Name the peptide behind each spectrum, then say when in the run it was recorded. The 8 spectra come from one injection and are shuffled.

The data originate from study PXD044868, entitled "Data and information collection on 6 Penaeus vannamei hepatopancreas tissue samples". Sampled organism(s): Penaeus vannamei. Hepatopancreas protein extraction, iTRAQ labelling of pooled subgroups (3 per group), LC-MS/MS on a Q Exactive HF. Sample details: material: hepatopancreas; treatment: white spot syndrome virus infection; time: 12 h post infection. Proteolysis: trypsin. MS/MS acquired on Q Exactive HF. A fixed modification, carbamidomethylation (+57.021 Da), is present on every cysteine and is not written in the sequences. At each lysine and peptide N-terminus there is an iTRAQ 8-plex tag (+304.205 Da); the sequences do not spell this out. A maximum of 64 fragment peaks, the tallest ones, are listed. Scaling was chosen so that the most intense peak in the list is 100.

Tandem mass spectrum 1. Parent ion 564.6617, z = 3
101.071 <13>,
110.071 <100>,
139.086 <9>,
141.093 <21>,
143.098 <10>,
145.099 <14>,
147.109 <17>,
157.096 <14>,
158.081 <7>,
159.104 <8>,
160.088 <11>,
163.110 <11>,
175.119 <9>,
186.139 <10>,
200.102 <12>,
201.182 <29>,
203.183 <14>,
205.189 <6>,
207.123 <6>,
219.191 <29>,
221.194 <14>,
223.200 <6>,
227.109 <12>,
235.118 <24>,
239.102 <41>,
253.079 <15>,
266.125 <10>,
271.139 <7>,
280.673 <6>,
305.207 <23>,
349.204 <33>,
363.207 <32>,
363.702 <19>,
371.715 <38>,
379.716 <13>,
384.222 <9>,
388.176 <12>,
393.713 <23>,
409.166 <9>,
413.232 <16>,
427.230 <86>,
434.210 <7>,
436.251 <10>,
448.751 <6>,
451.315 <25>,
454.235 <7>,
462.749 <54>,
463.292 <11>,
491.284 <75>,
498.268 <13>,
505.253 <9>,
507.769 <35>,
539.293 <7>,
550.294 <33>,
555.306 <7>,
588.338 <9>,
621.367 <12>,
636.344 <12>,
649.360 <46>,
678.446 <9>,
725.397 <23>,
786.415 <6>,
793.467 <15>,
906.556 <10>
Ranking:
1. MNVHLDLNK	99%
What each peak is: 110.07 is imm. H | 393.71 is b4++ | 436.25 is b1+ | 451.32 is y1+ | 507.77 is b6++ | 550.29 is b2+ | 555.31 is b7-H2O++ | 621.37 is a3+ | 649.36 is b3+ | 678.45 is y3+ | 786.42 is b4+ | 793.47 is y4+ | 906.56 is y5+
Retention time: 36.0 min

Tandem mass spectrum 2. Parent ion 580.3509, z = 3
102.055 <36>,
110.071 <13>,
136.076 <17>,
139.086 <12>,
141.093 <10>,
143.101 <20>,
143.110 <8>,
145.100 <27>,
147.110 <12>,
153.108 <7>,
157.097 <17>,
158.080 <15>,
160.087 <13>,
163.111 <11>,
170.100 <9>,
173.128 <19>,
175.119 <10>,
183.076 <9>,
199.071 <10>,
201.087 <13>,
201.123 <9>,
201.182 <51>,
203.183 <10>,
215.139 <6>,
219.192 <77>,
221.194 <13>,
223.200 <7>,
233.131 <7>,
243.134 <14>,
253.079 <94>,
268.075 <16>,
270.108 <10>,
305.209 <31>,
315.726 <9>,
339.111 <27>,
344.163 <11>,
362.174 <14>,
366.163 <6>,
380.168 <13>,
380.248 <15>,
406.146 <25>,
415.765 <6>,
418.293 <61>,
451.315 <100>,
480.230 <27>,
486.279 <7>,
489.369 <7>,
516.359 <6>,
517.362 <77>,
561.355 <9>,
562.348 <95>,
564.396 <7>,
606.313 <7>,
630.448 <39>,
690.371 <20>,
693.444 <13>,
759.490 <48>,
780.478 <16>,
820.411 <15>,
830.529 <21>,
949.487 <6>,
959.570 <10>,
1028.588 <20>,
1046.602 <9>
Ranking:
1. LVIEAESLEK	99%
What each peak is: 102.06 is imm. E | 418.29 is b1+ | 451.32 is y1+ | 489.37 is a2+ | 517.36 is b2+ | 562.35 is y2-H2O+ | 630.45 is b3+ | 693.44 is y3+ | 759.49 is b4+ | 780.48 is y4+ | 830.53 is b5+ | 959.57 is b6+ | 1028.59 is b7-H2O+ | 1046.60 is b7+
Retention time: 47.2 min

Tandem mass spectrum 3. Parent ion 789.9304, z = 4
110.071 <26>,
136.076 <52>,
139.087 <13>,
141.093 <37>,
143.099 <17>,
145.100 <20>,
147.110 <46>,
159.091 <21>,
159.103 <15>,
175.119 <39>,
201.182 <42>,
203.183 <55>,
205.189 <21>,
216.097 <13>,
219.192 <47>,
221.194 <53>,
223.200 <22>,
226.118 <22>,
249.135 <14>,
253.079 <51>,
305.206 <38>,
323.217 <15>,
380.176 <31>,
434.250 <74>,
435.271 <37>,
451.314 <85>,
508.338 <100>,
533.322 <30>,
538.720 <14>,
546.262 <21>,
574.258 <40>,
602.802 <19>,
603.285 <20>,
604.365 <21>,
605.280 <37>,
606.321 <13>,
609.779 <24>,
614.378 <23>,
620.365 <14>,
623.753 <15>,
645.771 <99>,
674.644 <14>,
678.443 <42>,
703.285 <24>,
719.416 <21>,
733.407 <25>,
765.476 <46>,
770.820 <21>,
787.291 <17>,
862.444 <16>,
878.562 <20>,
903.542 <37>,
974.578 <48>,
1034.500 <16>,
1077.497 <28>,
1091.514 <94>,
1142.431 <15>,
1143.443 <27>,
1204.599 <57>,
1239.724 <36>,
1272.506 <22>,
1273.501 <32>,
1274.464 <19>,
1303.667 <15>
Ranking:
1. EVAEEGDGLVAGGLSQTPTYLSGLGK	99%
What each peak is: 136.08 is imm. Y | 434.25 is b1+ | 451.31 is y1+ | 508.34 is y2+ | 533.32 is b2+ | 604.37 is b3+ | 620.37 is y9++ | 678.44 is y4+ | 733.41 is b4+ | 765.48 is y5+ | 862.44 is b5+ | 878.56 is y6+ | 1034.50 is b7+ | 1091.51 is b8+ | 1204.60 is b9+ | 1239.72 is y9+ | 1303.67 is b10+
Retention time: 50.9 min

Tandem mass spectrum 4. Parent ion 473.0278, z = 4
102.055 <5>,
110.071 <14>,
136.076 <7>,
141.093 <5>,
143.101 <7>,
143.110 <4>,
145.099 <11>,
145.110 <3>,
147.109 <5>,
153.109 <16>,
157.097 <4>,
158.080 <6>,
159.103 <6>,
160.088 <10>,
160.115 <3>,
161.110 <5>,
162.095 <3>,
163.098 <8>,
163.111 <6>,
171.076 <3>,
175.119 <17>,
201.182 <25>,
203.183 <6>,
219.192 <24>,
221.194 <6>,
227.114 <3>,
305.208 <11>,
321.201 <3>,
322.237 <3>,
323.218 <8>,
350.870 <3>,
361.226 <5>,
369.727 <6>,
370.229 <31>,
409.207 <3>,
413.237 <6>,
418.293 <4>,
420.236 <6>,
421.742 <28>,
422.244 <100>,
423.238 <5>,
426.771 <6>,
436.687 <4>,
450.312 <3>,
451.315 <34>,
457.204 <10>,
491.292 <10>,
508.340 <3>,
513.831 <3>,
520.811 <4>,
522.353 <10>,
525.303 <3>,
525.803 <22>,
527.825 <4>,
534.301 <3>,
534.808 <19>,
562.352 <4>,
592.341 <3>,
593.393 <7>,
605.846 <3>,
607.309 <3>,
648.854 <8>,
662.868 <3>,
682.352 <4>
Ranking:
1. DKESPMAAK	99%
What each peak is: 102.06 is imm. E | 305.21 is cleaved tag | 420.24 is b1+ | 426.77 is b2++ | 451.32 is y1+ | 491.29 is b3++ | 522.35 is y2+ | 525.80 is b4-H2O++ | 534.81 is b4++ | 593.39 is y3+ | 648.85 is b6++
Retention time: 22.3 min

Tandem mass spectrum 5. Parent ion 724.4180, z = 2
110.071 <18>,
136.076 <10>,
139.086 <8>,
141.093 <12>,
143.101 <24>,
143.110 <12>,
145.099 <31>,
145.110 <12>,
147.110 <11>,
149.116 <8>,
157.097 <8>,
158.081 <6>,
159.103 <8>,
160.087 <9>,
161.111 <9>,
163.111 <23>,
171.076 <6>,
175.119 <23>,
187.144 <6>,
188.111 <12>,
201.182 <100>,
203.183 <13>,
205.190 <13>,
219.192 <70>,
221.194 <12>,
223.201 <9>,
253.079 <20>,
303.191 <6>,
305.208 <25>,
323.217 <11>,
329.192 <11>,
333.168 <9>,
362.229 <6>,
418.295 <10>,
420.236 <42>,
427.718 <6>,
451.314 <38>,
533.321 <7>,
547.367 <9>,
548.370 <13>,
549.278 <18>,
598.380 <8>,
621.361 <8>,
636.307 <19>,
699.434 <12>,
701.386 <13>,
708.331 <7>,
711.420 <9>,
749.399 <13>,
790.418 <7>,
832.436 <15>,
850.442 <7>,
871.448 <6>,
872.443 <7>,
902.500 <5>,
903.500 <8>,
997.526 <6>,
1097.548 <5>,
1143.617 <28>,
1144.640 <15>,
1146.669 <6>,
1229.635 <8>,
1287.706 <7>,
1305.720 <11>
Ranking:
1. DESITFK	99%
What each peak is: 305.21 is cleaved tag | 420.24 is b1+ | 451.31 is y1+ | 549.28 is b2+ | 598.38 is y2+ | 636.31 is b3+ | 699.43 is y3+ | 749.40 is b4+ | 832.44 is b5-H2O+ | 850.44 is b5+ | 997.53 is b6+
Retention time: 33.1 min

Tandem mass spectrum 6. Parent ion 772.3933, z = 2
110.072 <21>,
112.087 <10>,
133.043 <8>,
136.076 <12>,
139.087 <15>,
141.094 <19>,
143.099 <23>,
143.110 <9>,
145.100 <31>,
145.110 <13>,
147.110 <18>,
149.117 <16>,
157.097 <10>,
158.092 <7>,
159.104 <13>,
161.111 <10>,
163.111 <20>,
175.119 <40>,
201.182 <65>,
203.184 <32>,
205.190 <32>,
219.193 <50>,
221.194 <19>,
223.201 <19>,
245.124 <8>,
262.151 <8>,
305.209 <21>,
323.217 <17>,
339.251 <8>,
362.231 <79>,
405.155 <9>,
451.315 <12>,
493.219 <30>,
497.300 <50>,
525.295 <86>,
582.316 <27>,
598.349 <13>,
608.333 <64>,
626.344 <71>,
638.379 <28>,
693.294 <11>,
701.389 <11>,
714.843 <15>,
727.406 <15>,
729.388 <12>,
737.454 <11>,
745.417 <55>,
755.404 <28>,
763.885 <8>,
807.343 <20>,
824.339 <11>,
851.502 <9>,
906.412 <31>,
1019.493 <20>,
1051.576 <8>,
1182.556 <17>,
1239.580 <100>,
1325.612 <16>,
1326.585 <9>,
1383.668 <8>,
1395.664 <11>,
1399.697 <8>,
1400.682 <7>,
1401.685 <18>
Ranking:
1. GYIVNAEACSR	99%
What each peak is: 112.09 is imm. R-NH3 | 133.04 is imm. C(cam) | 136.08 is imm. Y | 158.09 is y1-NH3+ | 175.12 is y1+ | 245.12 is y2-NH3+ | 262.15 is y2+ | 362.23 is b1+ | 405.16 is y3-NH3+ | 493.22 is y4+ | 497.30 is a2+ | 525.30 is b2+ | 638.38 is b3+ | 693.29 is y6+ | 737.45 is b4+ | 763.89 is parent-NH3++ | 807.34 is y7+ | 851.50 is b5+ | 906.41 is y8+ | 1019.49 is y9+ | 1051.58 is b7+ | 1182.56 is y10+
Retention time: 30.3 min

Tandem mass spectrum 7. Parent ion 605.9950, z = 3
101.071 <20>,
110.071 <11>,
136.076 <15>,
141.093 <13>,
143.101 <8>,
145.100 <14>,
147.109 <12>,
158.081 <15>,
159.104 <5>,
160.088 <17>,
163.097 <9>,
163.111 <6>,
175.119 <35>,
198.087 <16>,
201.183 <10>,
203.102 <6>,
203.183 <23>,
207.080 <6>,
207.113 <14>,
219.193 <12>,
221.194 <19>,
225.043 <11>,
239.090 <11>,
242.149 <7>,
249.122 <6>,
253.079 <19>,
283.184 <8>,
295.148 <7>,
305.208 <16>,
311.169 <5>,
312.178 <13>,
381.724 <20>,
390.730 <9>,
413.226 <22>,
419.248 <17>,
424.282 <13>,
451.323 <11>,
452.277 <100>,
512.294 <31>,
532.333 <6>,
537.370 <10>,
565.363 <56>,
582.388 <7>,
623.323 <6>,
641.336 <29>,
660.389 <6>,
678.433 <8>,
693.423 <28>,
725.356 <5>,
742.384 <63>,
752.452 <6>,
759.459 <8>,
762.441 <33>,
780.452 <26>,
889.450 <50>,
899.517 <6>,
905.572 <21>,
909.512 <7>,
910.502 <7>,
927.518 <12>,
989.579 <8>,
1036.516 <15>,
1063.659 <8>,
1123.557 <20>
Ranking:
1. FLQSFFTEVTHR	99%
What each peak is: 101.07 is imm. Q | 110.07 is imm. H | 175.12 is y1+ | 207.11 is y3++ | 242.15 is LQ internal | 249.12 is FT internal | 295.15 is y2-NH3+ | 312.18 is y2+ | 413.23 is y3+ | 424.28 is a1+ | 452.28 is b1+ | 512.29 is y4+ | 537.37 is a2+ | 565.36 is b2+ | 623.32 is y5-H2O+ | 641.34 is y5+ | 693.42 is b3+ | 725.36 is y6-NH3+ | 742.38 is y6+ | 762.44 is b4-H2O+ | 780.45 is b4+ | 889.45 is y7+ | 909.51 is b5-H2O+ | 910.50 is b5-NH3+ | 927.52 is b5+ | 1036.52 is y8+ | 1123.56 is y9+
Retention time: 56.0 min

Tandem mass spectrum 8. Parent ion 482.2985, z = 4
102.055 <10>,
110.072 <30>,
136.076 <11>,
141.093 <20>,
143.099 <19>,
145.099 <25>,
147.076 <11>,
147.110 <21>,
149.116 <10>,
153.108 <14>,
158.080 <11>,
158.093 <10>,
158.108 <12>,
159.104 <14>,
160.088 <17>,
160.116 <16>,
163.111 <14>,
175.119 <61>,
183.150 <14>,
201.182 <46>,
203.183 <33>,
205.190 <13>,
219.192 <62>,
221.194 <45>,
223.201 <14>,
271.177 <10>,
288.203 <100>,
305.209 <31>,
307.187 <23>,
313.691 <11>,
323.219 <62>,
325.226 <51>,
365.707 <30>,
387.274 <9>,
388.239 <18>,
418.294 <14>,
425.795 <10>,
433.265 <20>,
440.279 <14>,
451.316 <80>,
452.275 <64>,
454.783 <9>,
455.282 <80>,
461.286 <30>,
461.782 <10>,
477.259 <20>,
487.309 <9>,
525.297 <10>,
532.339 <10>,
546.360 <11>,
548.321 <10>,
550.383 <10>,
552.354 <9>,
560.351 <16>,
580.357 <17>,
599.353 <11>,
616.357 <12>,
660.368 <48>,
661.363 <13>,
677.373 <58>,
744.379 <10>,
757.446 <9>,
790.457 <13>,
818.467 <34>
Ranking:
1. GDKPIQEVK	98%
What each peak is: 102.06 is imm. E | 305.21 is cleaved tag | 451.32 is y1+ | 452.28 is y5-NH3++ | 455.28 is b3++ | 477.26 is b2+ | 550.38 is y2+ | 560.35 is b5++ | 790.46 is y4-NH3+
Retention time: 24.9 min